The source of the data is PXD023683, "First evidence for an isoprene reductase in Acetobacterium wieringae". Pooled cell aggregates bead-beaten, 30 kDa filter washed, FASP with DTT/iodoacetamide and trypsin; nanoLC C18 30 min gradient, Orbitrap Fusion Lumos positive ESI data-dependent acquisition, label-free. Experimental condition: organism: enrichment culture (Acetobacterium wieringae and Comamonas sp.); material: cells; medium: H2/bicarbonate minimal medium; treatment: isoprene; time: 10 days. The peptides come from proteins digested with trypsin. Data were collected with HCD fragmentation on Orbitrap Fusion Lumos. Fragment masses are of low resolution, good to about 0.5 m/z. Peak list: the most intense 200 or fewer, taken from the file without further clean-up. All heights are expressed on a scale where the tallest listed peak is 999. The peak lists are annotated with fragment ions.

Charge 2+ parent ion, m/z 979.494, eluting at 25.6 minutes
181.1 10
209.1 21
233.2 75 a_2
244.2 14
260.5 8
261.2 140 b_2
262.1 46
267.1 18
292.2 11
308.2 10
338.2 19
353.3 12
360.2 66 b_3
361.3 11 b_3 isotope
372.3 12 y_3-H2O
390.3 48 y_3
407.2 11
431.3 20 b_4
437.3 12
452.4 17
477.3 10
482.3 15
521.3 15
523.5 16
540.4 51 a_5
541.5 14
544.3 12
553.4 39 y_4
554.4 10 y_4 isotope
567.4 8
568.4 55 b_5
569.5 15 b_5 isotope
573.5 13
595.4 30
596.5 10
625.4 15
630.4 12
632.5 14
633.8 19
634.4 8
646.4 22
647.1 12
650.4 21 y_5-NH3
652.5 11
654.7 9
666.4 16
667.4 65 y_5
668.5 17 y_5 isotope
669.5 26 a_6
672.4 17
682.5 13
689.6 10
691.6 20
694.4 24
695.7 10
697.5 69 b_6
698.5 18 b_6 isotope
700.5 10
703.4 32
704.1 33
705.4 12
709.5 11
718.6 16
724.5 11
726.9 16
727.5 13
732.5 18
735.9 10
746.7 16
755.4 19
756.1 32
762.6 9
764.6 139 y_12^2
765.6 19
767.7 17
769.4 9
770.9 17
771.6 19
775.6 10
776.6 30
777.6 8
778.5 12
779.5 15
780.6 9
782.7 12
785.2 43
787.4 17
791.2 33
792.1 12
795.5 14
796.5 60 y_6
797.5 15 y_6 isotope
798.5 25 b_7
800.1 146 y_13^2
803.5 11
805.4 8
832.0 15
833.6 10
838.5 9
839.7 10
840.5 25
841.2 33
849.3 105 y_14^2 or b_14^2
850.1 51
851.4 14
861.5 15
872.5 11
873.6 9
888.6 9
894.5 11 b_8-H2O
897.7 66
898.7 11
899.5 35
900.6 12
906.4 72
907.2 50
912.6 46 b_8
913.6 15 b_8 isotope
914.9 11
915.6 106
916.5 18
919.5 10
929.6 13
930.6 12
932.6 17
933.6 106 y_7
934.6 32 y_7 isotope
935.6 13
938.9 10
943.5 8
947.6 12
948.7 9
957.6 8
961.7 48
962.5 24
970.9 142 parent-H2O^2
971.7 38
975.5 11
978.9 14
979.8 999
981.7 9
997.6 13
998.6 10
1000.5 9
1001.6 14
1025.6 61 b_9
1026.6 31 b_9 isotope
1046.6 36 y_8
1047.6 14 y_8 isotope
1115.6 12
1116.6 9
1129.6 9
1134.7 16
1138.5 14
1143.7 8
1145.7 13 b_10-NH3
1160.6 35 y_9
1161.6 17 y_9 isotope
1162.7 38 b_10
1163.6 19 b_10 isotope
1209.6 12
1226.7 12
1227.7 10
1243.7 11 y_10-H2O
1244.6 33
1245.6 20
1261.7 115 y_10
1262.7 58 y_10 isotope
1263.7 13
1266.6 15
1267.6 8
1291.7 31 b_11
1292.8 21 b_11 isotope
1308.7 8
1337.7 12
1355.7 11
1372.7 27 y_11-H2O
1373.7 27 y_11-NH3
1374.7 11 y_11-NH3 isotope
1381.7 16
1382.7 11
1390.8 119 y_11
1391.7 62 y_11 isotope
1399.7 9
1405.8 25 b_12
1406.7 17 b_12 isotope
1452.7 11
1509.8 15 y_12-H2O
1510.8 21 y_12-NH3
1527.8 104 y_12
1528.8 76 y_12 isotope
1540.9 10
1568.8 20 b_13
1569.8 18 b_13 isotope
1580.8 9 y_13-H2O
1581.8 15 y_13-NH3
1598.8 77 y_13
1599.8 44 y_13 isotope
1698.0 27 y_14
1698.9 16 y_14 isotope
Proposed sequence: FLVAHETNIHENYKDK
P(correct): 99%
Next best: n/a
Mods: none
Elemental formula: C88H132N24O27
Calculated monoisotopic mass: 1956.9694 Da
Intensity explained: 46%
Bond coverage: 12 of 15
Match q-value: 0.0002